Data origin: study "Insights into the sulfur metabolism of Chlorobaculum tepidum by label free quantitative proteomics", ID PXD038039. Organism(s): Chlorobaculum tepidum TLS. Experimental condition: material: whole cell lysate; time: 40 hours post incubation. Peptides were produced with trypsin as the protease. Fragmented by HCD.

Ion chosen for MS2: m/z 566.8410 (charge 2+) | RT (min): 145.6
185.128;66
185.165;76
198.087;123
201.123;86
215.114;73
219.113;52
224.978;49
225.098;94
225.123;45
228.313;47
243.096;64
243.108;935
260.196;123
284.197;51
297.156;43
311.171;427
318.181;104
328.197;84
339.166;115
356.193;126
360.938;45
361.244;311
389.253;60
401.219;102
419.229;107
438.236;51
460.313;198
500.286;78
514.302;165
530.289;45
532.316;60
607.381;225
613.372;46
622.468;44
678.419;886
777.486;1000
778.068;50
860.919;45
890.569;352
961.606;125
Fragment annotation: y7 (777.486), b3 (243.108), y6 (678.419), y8 (890.569), y3 (361.244), y5 (607.381), y4 (460.313), b4 (356.193), y9 (961.606), y2 (260.196), b4-NH3 (339.166), int(AFVT) (419.229), int(VAF) (318.181), b3-H2O (225.098), int(VT) (201.123), a4 (328.197), a3 (215.114), int(AL) (185.128), int(AF) (219.113), int(ALV) (284.197), b5-NH3 (438.236)
Interpretation: GNALVAFVTLK, 99%
Cleavages seen: 8 of 10
Protein: Acetyl-coenzyme A synthetase (acsA, Q8KBY0)
Position in protein: 568-578
Precursor neutral mass: 1131.667 Da